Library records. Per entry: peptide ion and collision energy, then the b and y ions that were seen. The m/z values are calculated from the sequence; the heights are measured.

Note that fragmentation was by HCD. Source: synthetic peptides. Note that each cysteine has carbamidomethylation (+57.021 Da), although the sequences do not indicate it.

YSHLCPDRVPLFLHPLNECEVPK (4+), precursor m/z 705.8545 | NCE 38
mz=147.1128 int=289 = y1
mz=244.1656 int=999 = y2
mz=251.1026 int=56 = b2
mz=343.2340 int=42 = y3
mz=388.1616 int=242 = b3
mz=501.2456 int=60 = b4
mz=515.2322 int=52 = b8^2
mz=543.2684 int=84 = y9^2
mz=564.7664 int=79 = b9^2
mz=579.2961 int=39 = b14^3
mz=613.2928 int=62 = b10^2
mz=661.2762 int=55 = b5
mz=669.8348 int=125 = b11^2
mz=687.3560 int=53 = b17^3
mz=688.3629 int=26 = y17^3
mz=730.3702 int=62 = b18^3
mz=799.9110 int=64 = b13^2
mz=868.4405 int=39 = b14^2
mz=875.3928 int=92 = y7
mz=988.4768 int=68 = y8
mz=1085.5295 int=112 = y9
mz=1598.8148 int=53 = b13

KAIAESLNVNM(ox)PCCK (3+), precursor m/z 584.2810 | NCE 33
mz=147.1128 int=85 = y1
mz=200.1394 int=43 = b2
mz=282.6171 int=70 = y4^2
mz=307.1435 int=233 = y2
mz=313.2234 int=85 = b3
mz=356.1348 int=15 = y5^2
mz=384.2605 int=78 = b4
mz=413.1562 int=31 = y6^2
mz=414.2347 int=28 = b8^2
mz=462.6904 int=12 = y7^2
mz=463.7689 int=39 = b9^2
mz=467.1741 int=155 = y3
mz=513.3031 int=143 = b5
mz=520.7904 int=9 = b10^2
mz=564.2269 int=999 = y4
mz=594.3081 int=41 = b11^2
mz=600.3351 int=303 = b6
mz=711.2623 int=168 = y5
mz=713.4192 int=234 = b7
mz=825.3052 int=302 = y6
mz=827.4622 int=429 = b8
mz=924.3736 int=71 = y7
mz=926.5306 int=94 = b9
mz=1038.4165 int=42 = y8
mz=1040.5735 int=39 = b10

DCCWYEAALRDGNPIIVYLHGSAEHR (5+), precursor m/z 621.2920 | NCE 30
mz=175.1190 int=80 = y1
mz=276.0649 int=151 = b2
mz=312.1779 int=182 = y2
mz=397.1886 int=296 = y7^2
mz=427.8948 int=7 = y11^3
mz=436.0955 int=197 = b3
mz=441.2205 int=14 = y3
mz=453.7307 int=142 = y8^2
mz=497.9404 int=63 = y13^3
mz=512.2576 int=32 = y4
mz=535.2623 int=272 = y9^2
mz=584.7965 int=339 = y10^2
mz=599.2896 int=71 = y5
mz=622.1748 int=78 = b4
mz=641.3386 int=999 = y11^2
mz=645.3379 int=7 = y17^3
mz=656.3110 int=448 = y6
mz=663.2737 int=24 = b10^2
mz=683.0326 int=24 = y18^3
mz=697.8806 int=48 = y12^2
mz=706.7116 int=63 = y19^3
mz=730.3906 int=109 = y20^3
mz=746.4070 int=29 = y13^2
mz=749.2979 int=41 = b12^2
mz=773.4048 int=55 = y21^3
mz=785.2382 int=67 = b5
mz=793.3700 int=403 = y7
mz=806.3194 int=168 = b13^2
mz=827.7593 int=29 = y22^3
mz=854.8458 int=12 = b14^2
mz=889.4526 int=8 = y16^2
mz=906.4540 int=98 = y8
mz=914.2808 int=52 = b6
mz=985.3179 int=32 = b7
mz=1056.3550 int=31 = b8
mz=1069.5173 int=97 = y9
mz=1168.5858 int=18 = y10
mz=1281.6698 int=9 = y11
mz=1325.5402 int=13 = b10
mz=1611.6315 int=5 = b13

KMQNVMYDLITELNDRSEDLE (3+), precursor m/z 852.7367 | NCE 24
mz=148.0604 int=744 = y1
mz=261.1445 int=325 = y2
mz=562.2674 int=207 = b9^2
mz=601.3126 int=93 = b5
mz=618.8094 int=101 = b10^2
mz=669.3333 int=242 = b11^2
mz=732.3531 int=104 = b6
mz=847.4180 int=390 = b14^2
mz=863.3741 int=117 = y7
mz=977.4171 int=239 = y8
mz=982.9821 int=125 = b16^2
mz=1010.4434 int=190 = b8
mz=1026.4980 int=119 = b17^2
mz=1090.5011 int=143 = y9
mz=1091.0194 int=191 = b18^2
mz=1123.5275 int=298 = b9
mz=1148.5328 int=999 = b19^2
mz=1149.0337 int=827 = y19^2
mz=1205.0748 int=392 = b20^2
mz=1320.5914 int=122 = y11

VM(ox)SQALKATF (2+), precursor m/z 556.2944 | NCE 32
mz=166.0863 int=999 = y1
mz=247.1111 int=309 = b2
mz=267.1339 int=143 = y2
mz=334.1431 int=50 = b3
mz=338.1711 int=16 = y3
mz=387.7126 int=5 = b7^2
mz=389.7265 int=2 = y7^2
mz=423.2311 int=25 = b8^2
mz=433.2425 int=13 = y8^2
mz=466.2660 int=220 = y4
mz=473.7549 int=17 = b9^2
mz=506.7602 int=30 = y9^2
mz=533.2388 int=53 = b5
mz=579.3501 int=102 = y5
mz=646.3229 int=47 = b6
mz=650.3872 int=121 = y6
mz=774.4178 int=9 = b7
mz=778.4457 int=33 = y7
mz=845.4550 int=41 = b8
mz=865.4778 int=242 = y8
mz=946.5026 int=24 = b9
mz=1012.5132 int=29 = y9

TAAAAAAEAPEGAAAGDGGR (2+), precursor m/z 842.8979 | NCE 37
mz=173.0921 int=215 = b2
mz=175.1190 int=74 = y1
mz=232.1404 int=16 = y2
mz=244.1292 int=331 = b3
mz=289.1619 int=638 = y3
mz=315.1663 int=210 = b4
mz=386.2034 int=225 = b5
mz=457.2405 int=162 = b6
mz=461.2103 int=69 = y5
mz=479.2229 int=40 = y11^2
mz=528.2776 int=52 = b7
mz=532.2474 int=72 = y6
mz=603.2845 int=59 = y7
mz=657.3203 int=53 = b8
mz=674.3217 int=38 = y8
mz=731.3431 int=274 = y9
mz=860.3857 int=37 = y10
mz=957.4385 int=999 = y11
mz=1028.4756 int=477 = y12
mz=1157.5182 int=292 = y13
mz=1228.5553 int=322 = y14
mz=1281.6069 int=22 = b16
mz=1299.5924 int=255 = y15
mz=1370.6295 int=107 = y16
mz=1441.6666 int=19 = y17

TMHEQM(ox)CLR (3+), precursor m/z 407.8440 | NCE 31
mz=175.1190 int=430 = y1
mz=224.6205 int=16 = y3^2
mz=233.0954 int=28 = b2
mz=288.2030 int=389 = y2
mz=298.1382 int=18 = y4^2
mz=314.1314 int=67 = b5^2
mz=370.1544 int=150 = b3
mz=448.2337 int=999 = y3
mz=495.2182 int=340 = y7^2
mz=499.1969 int=111 = b4
mz=560.7385 int=218 = y8^2
mz=595.2690 int=134 = y4
mz=627.2555 int=195 = b5
mz=723.3276 int=78 = y5
mz=852.3702 int=187 = y6

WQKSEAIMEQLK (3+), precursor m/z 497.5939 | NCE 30
mz=147.1128 int=417 = y1
mz=260.1969 int=286 = y2
mz=324.6729 int=32 = y5^2
mz=365.6796 int=95 = b6^2
mz=381.2149 int=39 = y6^2
mz=388.2554 int=51 = y3
mz=422.2216 int=34 = b7^2
mz=517.2980 int=434 = y4
mz=588.8183 int=113 = y10^2
mz=648.3385 int=999 = y5
mz=730.3519 int=331 = b6
mz=761.4226 int=163 = y6
mz=832.4597 int=44 = y7
mz=843.4359 int=43 = b7
mz=1048.5343 int=96 = y9

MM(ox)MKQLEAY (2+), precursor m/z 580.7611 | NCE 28
mz=182.0812 int=999 = y1
mz=253.1183 int=580 = y2
mz=279.0832 int=261 = b2
mz=333.6422 int=8 = b5^2
mz=382.1609 int=12 = y3
mz=390.1843 int=57 = b6^2
mz=410.1237 int=95 = b3
mz=454.7056 int=166 = b7^2
mz=490.2241 int=130 = b8^2
mz=495.2449 int=8 = y4
mz=538.2186 int=68 = b4
mz=623.3035 int=35 = y5
mz=666.2772 int=160 = b5
mz=751.3985 int=83 = y6
mz=779.3613 int=142 = b6
mz=882.4390 int=174 = y7
mz=908.4039 int=269 = b7
mz=979.4410 int=150 = b8
mz=1029.4744 int=49 = y8

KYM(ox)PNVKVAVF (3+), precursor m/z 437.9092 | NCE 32
mz=166.0863 int=999 = y1
mz=220.1041 int=7 = b3^2
mz=265.1547 int=21 = y2
mz=292.1656 int=34 = b2
mz=439.2010 int=171 = b3
mz=488.7679 int=114 = b8^2
mz=510.7810 int=48 = y9^2
mz=524.2864 int=158 = b9^2
mz=563.3552 int=21 = y5
mz=573.8206 int=10 = b10^2
mz=650.2966 int=54 = b5
mz=749.3651 int=247 = b6
mz=877.4600 int=80 = b7
mz=976.5284 int=35 = b8
mz=1047.5656 int=15 = b9